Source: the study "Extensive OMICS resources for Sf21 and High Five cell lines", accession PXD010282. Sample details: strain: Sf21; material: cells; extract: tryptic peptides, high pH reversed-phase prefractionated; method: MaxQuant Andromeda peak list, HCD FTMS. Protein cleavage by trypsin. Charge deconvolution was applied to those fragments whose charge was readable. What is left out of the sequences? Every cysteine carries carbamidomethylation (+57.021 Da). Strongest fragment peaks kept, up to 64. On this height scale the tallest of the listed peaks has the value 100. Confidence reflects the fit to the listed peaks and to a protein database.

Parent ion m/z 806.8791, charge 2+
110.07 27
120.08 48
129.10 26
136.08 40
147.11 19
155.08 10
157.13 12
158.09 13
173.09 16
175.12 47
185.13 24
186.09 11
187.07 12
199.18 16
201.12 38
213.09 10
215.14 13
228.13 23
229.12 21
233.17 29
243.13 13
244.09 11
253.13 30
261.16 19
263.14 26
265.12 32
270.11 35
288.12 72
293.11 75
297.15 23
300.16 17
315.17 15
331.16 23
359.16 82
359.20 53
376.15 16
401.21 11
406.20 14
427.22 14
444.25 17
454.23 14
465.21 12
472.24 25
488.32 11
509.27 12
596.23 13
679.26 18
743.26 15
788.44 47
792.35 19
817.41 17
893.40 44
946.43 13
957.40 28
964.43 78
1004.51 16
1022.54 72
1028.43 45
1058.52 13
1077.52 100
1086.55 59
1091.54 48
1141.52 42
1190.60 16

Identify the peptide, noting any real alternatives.
ATDAILATIM(+15.99)CCTR (prob. 99%)

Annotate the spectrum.
155.08,b2-H2O
158.09,y1-NH3
173.09,b2
175.12,y1
270.11,b3-H2O
288.12,b3
300.16,int(DAI)
331.16,a4
359.16,b4
444.25,a5
454.23,b5-H2O
472.24,b5
596.23,y4
679.26,y5-CH4SO
743.26,y5
792.35,y6-CH4SO
893.40,y7-CH4SO
957.40,y7
964.43,y8-CH4SO
1028.43,y8
1077.52,y9-CH4SO
1141.52,y9
1190.60,y10-CH4SO

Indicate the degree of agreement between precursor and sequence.
The theoretical value, m/z 806.8782, yields a relative error of +1.1 ppm.

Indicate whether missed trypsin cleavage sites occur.
No missed sites.

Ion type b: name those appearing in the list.
b2, b3, b4 and b5.

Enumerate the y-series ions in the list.
y1, y4, y5, y7, y8 and y9.